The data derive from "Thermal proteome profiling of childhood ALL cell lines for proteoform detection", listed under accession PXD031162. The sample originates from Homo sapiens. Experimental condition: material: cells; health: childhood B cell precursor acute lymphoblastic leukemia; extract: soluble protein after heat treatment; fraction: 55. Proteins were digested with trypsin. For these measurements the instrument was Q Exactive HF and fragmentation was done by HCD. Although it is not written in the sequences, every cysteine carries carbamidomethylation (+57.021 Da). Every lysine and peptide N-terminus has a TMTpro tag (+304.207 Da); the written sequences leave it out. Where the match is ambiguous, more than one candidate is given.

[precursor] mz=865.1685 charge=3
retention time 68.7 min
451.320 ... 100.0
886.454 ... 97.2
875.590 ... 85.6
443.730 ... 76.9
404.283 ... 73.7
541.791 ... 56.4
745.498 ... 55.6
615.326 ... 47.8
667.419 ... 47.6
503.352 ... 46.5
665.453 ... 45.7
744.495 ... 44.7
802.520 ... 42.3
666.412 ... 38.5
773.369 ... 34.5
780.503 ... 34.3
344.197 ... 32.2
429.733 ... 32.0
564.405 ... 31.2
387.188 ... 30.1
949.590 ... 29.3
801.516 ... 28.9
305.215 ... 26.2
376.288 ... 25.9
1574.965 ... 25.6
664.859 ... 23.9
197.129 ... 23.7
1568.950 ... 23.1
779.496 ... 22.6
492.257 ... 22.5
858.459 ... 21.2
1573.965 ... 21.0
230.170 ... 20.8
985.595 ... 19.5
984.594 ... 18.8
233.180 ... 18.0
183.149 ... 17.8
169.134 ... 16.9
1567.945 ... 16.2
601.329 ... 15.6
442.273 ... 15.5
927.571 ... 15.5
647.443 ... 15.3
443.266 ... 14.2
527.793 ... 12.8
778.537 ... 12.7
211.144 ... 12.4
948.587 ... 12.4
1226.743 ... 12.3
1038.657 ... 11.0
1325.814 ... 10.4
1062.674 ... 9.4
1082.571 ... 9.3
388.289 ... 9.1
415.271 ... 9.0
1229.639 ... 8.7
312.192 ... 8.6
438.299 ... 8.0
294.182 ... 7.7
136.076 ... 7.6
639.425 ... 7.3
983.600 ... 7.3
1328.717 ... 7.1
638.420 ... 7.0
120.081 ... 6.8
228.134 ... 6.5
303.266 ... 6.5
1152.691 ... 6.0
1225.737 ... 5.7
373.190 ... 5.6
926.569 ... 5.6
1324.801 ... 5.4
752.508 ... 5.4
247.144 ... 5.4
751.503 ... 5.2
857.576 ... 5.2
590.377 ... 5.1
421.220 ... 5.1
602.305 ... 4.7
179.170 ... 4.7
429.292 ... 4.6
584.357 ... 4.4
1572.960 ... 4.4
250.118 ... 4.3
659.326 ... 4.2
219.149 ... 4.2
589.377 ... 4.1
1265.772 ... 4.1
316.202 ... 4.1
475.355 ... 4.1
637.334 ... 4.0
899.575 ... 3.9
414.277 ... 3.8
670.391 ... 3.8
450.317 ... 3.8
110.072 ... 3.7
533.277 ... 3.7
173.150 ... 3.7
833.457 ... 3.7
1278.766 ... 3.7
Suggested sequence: HCGNIPVFVINYPLTLK [99%]
Matched intensity: 52%; Neutral mass: 2592.484 Da; Order not shown by the fragments: none
Assigned peaks:
mz,ion
451.320,y1
886.454,b5
875.590,y5
443.730,b5++
541.791,b7++
615.326,b8++
665.453,y3
773.369,b4
344.197,internal PVF
564.405,y2
387.188,b4++
305.215,tag ion
664.859,b9++
197.129,internal PV
492.257,b6++
858.459,a5
183.149,internal IP-CO
169.134,internal PV-CO
442.273,b1
647.443,y3-H2O
443.266,internal PVFV
778.537,y4
211.144,internal IP
1038.657,y6
1082.571,b7
1229.639,b8
312.192,internal PLT
438.299,y5++
294.182,internal PLT-H2O
136.076,immonium Y
1328.717,b9
120.081,immonium F
228.134,internal NI
1152.691,y7
247.144,internal VF
857.576,y5-H2O
602.305,b2
429.292,y5-H2O++
659.326,b3
219.149,internal VF-CO
1265.772,y8
414.277,a1
670.391,internal PVFVIN
110.072,immonium H
533.277,b7-NH3++